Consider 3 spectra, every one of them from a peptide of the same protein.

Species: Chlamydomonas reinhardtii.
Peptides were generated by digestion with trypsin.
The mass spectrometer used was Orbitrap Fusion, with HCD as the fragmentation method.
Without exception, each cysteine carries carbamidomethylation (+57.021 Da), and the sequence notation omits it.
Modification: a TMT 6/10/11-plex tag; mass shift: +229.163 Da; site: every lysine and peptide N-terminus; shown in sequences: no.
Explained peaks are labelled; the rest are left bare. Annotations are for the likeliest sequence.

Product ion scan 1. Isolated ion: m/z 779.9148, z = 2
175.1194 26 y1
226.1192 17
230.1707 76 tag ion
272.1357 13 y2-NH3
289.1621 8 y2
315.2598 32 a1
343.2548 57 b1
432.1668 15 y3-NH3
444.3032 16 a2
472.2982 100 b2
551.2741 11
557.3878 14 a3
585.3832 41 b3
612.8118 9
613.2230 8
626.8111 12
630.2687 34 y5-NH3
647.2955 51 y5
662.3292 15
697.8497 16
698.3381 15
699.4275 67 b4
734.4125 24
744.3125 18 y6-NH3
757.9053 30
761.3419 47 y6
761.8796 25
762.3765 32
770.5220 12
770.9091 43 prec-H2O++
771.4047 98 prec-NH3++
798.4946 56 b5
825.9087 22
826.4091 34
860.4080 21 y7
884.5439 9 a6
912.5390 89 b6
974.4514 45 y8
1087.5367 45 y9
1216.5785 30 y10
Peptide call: LEINVNPTCNR (confidence 0.99)

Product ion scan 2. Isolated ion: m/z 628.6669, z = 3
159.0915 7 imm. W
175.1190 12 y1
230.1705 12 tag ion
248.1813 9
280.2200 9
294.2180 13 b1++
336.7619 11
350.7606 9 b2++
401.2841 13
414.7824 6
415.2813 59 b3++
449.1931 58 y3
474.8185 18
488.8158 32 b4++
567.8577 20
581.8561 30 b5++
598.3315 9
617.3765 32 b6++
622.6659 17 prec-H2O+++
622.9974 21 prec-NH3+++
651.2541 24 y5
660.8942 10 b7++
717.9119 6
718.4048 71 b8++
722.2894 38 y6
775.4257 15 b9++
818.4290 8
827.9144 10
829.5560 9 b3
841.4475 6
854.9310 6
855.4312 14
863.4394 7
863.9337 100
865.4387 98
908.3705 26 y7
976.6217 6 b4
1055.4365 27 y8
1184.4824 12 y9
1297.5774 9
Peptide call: KIEFWASDNCR (confidence 0.99)

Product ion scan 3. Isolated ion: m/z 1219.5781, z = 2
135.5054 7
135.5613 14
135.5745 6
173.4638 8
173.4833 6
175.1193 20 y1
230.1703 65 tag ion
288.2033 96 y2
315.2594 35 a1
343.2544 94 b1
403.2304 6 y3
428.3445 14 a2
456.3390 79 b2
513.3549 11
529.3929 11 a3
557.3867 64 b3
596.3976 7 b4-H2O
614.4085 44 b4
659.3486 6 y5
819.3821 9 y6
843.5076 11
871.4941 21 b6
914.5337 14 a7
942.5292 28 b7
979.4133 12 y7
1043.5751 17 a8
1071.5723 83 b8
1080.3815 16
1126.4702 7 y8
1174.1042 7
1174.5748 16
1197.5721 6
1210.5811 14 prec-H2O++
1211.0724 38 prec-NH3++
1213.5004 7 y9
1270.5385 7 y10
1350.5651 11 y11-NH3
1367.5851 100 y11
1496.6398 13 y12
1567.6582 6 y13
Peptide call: LLTGPCAEPGSFCCQQDLR (confidence 0.99)

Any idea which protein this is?
Pherophorin domain-containing protein (CHLRE_17g696700v5, A0A2K3CNM5).

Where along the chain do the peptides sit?
LEINVNPTCNR (90-100), LLTGPCAEPGSFCCQQDLR (269-287), KIEFWASDNCR (288-298).

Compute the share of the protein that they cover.
The peptides include 41 of the 391 residues of the protein (10%).